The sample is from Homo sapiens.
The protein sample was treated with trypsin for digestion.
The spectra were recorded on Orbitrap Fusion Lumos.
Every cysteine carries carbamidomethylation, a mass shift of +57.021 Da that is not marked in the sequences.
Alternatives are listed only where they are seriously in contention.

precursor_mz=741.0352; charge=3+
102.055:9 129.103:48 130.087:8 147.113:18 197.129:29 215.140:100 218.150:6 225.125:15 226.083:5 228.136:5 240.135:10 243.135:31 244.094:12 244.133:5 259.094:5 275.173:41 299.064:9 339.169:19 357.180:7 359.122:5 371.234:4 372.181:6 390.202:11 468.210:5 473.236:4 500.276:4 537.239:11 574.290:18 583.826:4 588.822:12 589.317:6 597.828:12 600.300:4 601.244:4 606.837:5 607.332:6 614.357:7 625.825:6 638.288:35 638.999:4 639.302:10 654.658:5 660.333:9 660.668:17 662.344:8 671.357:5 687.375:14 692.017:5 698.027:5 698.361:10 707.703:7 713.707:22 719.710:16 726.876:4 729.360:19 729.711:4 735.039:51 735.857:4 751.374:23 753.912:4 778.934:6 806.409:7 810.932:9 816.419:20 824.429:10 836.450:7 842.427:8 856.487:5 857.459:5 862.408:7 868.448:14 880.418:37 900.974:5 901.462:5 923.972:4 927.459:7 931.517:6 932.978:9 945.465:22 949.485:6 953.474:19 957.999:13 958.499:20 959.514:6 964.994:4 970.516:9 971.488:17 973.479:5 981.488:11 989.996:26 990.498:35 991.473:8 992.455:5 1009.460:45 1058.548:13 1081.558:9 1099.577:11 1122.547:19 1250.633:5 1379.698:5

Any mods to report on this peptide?
Yes: oxidation on M15.

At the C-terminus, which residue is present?
Lysine (K)

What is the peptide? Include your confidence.
ELNEDKLEKLEELTM[Oxidation]DGAK (0.99)

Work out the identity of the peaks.
a1 = 102.055, y1-18 = 129.103, y1-17 = 130.087, y1 = 147.113, a2 = 215.140, y2 = 218.150, b2-18 = 225.125, internal-NE-18 = 226.083, internal-LN = 228.136, b2 = 243.135, internal-NE = 244.094, internal-DK = 244.133, internal-EE = 259.094, y3 = 275.173, b3-18 = 339.169, b3 = 357.180, internal-NED = 359.122, internal-KLE = 371.234, internal-LEE = 372.181, y4 = 390.202, b4-18 = 468.210, y5-64 = 473.236, internal-EKLE = 500.276, y5 = 537.239, y6-64 = 574.290, b10-18^2 = 597.828, b5 = 601.244, b10^2 = 606.837, y11^2 = 625.825, y6 = 638.288, y17^3 = 660.333, y17^3 iso1 = 660.668, b11-18^2 = 662.344, b11^2 = 671.357, y7-64 = 687.375, y18^3 = 698.027, y18^3 iso1 = 698.361, p-64^3 = 719.710, b12-18^2 = 726.876, b6 = 729.360, p-18^3 = 735.039, y7 = 751.374, y14-64^2 = 778.934, y14^2 = 810.932, y8-64 = 816.419, b7-18 = 824.429, y15-64^2 = 836.450, b7 = 842.427, y8-18 = 862.408, y15^2 = 868.448, y8 = 880.418, y16-64^2 = 900.974, y16-18^2 = 923.972, y16^2 = 932.978, y9-64 = 945.465, b8-18 = 953.474, y17-64^2 = 957.999, y17-64^2 iso1 = 958.499, b8 = 971.488, y17-17^2 = 981.488, y17^2 = 989.996, y17^2 iso1 = 990.498, y9 = 1009.460, y10-64 = 1058.548, b9-18 = 1081.558, b9 = 1099.577, y10 = 1122.547, y11 = 1250.633, y12 = 1379.698